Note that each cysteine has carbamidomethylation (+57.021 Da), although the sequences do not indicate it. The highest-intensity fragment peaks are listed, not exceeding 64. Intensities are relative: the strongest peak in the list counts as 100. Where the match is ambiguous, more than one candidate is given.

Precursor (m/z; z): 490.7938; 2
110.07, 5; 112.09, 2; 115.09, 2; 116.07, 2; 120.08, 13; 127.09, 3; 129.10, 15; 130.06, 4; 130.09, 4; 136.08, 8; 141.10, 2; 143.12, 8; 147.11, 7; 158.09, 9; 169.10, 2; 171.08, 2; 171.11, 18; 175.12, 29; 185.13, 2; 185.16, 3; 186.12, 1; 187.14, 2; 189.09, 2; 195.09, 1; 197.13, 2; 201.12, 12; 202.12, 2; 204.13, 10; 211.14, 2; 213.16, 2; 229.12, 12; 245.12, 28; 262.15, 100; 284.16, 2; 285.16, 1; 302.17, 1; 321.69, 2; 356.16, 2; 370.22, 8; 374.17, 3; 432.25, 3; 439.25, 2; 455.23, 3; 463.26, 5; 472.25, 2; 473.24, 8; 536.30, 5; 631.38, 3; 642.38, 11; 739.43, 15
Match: VAAPPIIDGK [secure]
Modified residues: none
Calculated monoisotopic mass: 979.5702 Da
Precursor error: +2.9 ppm
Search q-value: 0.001
Residues the ladder does not order: V1-A2, P5-I6, I7-D8
Fragment assignments:
110.07, 5 (?); 112.09, 2 (?); 115.09, 2 (?); 116.07, 2 (?); 120.08, 13 (?); 127.09, 3 (?); 129.10, 15 (y1-H2O); 130.06, 4 (?); 130.09, 4 (y1-NH3); 136.08, 8 (?); 141.10, 2 (?); 143.12, 8 (a2); 147.11, 7 (y1); 158.09, 9 (?); 169.10, 2 (?); 171.08, 2 (?); 171.11, 18 (b2); 175.12, 29 (?); 185.13, 2 (?); 185.16, 3 (?); 186.12, 1 (y2-H2O); 187.14, 2 (?); 189.09, 2 (?); 195.09, 1 (?); 197.13, 2 (?); 201.12, 12 (?); 202.12, 2 (?); 204.13, 10 (y2); 211.14, 2 (?); 213.16, 2 (?); 229.12, 12 (?); 245.12, 28 (?); 262.15, 100 (?); 284.16, 2 (?); 285.16, 1 (?); 302.17, 1 (?); 321.69, 2 (y6²⁺); 356.16, 2 (?); 370.22, 8 (y7²⁺); 374.17, 3 (?); 432.25, 3 (y4); 439.25, 2 (PIID internal); 455.23, 3 (?); 463.26, 5 (?); 472.25, 2 (?); 473.24, 8 (?); 536.30, 5 (?); 631.38, 3 (?); 642.38, 11 (y6); 739.43, 15 (y7)

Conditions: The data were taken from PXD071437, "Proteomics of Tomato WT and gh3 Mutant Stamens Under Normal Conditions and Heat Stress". Source organism: Solanum lycopersicum. Sample conditions: strain: Micro-Tom; material: stamens from 10 mm floral buds. Protease used: trypsin. Run on Q Exactive.